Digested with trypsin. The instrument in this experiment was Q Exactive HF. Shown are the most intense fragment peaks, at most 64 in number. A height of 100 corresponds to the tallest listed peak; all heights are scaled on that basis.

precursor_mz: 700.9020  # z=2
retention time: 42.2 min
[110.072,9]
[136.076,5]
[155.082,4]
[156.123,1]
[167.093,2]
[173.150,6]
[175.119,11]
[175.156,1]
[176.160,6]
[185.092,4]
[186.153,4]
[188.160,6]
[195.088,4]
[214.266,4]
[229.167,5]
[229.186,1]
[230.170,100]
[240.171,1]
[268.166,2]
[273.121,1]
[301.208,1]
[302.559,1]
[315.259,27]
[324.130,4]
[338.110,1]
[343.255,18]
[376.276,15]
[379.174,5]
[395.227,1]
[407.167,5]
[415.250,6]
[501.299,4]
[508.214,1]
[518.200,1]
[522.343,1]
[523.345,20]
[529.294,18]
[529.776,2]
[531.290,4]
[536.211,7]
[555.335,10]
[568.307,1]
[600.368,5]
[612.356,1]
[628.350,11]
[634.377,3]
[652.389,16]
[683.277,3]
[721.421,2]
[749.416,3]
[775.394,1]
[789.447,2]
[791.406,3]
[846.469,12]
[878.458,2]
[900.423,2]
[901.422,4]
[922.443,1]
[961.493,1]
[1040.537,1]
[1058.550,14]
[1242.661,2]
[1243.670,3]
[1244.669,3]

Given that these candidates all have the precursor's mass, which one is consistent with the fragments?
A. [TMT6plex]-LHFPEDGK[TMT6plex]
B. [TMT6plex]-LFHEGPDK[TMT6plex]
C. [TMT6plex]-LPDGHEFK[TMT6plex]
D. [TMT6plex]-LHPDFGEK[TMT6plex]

Option: C; peptide: [TMT6plex]-LPDGHEFK[TMT6plex]. Tally of matched b and y ions: 4 for A, 4 for B, 14 for C and 4 for D.

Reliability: 99%
Assignments: 376.276 [y1]; 523.345 [y2]; 652.389 [y3]; 789.447 [y4]; 395.227 [y4++]; 846.469 [y5]; 961.493 [y6]; 1058.550 [y7]; 529.776 [y7++]; 343.255 [b1]; 555.335 [b3]; 612.356 [b4]; 749.416 [b5]; 878.458 [b6]; 634.377 [y3-H2O]; 1040.537 [y7-H2O]; 315.259 [a1]; 721.421 [a5]; 324.130 [int. GHE]; 407.167 [int. PDGH]; 536.211 [int. PDGHE]; 683.277 [int. PDGHEF]; 110.072 [imm H]; 230.170 [whole tag]